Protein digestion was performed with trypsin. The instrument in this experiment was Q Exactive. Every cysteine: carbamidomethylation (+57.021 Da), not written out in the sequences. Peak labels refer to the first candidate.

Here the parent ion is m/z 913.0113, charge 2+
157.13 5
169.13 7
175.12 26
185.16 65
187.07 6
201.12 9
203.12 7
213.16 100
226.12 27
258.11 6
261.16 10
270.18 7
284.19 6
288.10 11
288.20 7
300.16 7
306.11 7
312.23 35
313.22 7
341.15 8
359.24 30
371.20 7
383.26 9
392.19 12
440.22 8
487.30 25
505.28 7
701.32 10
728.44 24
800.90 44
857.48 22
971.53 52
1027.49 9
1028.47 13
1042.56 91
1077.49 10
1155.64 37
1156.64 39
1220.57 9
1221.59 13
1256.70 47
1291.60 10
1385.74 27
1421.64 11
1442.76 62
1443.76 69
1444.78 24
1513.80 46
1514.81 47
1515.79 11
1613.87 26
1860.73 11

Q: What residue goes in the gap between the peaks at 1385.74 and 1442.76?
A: gap=57.02; residue=glycine (G); residue mass=57.02

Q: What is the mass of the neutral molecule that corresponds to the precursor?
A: Mass (neutral) 1824.008 Da, computed as (m/z − 1.00728) × 2.

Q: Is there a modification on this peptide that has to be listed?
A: No reportable modification.

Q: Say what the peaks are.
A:
| m/z | ion |
|---|---|
| 175.12 | y1 |
| 185.16 | a2 |
| 187.07 | int GE |
| 213.16 | b2 |
| 258.11 | int EQ |
| 270.18 | int VVA |
| 288.20 | y2 |
| 312.23 | b3 |
| 359.24 | y3 |
| 383.26 | b4 |
| 487.30 | y4 |
| 728.44 | y6 |
| 857.48 | y7 |
| 971.53 | y8 |
| 1042.56 | y9 |
| 1155.64 | y10 |
| 1156.64 | y10 isotope |
| 1256.70 | y11 |
| 1385.74 | y12 |
| 1442.76 | y13 |
| 1443.76 | y13 isotope |
| 1513.80 | y14 |
| 1514.81 | y14 isotope |

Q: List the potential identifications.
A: IVVAGETLANEQIQALR, probability 99%
Another precursor seems to contribute: SSMVEAAAEANEELMNK, charge 2, m/z 912.41; its peaks: y2 261.16, b3 306.11, y3 392.19, y4 505.28, y9 1077.49